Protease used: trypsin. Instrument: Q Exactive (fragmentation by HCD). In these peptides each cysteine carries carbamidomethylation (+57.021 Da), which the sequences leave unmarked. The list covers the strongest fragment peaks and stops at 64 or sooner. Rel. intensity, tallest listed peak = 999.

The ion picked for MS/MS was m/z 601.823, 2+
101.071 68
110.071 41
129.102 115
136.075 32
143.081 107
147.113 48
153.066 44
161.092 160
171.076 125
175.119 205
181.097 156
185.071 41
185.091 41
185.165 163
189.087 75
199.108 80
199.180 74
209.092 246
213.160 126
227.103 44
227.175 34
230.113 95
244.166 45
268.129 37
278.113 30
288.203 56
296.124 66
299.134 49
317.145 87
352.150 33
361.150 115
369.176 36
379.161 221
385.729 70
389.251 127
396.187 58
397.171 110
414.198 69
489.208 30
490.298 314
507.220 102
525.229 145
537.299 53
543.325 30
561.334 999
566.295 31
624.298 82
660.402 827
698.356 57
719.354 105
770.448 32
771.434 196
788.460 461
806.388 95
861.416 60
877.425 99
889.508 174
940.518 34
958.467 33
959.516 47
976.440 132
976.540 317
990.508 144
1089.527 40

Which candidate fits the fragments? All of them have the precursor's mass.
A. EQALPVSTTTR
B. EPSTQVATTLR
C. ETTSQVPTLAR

EPSTQVATTLR, choice B. Compare the matched b and y ions: 2 for A, 11 for B and 2 for C.

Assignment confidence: almost certain, 99%
Ions assigned:
- 175.12: y1+ +R
- 288.20: y2+ +L
- 389.25: y3+ +T
- 490.30: y4+ +T
- 561.33: y5+ +A
- 660.40: y6+ +V
- 788.46: y7+ +Q
- 889.51: y8+ +T
- 976.54: y9+ +S
- 537.30: y10++ +P
- 227.10: b2+ +EP
- 543.33: y5-H2O+
- 770.45: y7-H2O+
- 771.43: y7-NH3+
- 385.73: y7-H2O++
- 959.52: y9-NH3+
- 209.09: b2-H2O+
- 296.12: b3-H2O+
- 397.17: b4-H2O+
- 525.23: b5-H2O+
- 624.30: b6-H2O+
- 199.11: a2+
- 161.09: ST-CO internal
- 171.08: ST-H2O internal
- 185.09: PS internal
- 189.09: ST internal
- 230.11: TQ internal
- 299.13: STQ-H2O internal
- 317.15: STQ internal
- 414.20: PSTQ internal
- 101.07: Imm-Q